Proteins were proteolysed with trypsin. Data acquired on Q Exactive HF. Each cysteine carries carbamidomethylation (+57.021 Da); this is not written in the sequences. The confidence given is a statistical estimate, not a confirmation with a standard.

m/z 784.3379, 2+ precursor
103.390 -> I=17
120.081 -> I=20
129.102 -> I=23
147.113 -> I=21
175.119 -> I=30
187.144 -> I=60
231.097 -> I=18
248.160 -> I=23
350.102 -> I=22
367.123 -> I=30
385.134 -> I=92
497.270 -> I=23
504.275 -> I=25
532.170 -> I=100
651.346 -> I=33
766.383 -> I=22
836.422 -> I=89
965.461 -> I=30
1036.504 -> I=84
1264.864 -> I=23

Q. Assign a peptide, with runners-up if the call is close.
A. [Gln->pyro-Glu]-QASDM[Oxidation]AEANFNAATK
Est. probability: 99%
Competing matches: none

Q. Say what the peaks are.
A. 532.17 [b5], 385.13 [b4], 836.42 [y8], 1036.50 [y10], 651.35 [y6], 965.46 [y9], 367.12 [b4-H2O], 504.28 [y5], 248.16 [y2], 129.10 [y1-H2O], 350.10 [SDM[Oxidation] internal], 147.11 [y1], 120.08 [Imm-F]

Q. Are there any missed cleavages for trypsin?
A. Zero.

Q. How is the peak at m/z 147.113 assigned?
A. m/z 147.113 is labelled y1, which refers to the last residue (K), charge 1+.

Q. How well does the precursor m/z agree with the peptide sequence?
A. That is an error of -0.5 ppm, since the calculated m/z is 784.3383.

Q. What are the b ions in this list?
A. b4 and b5.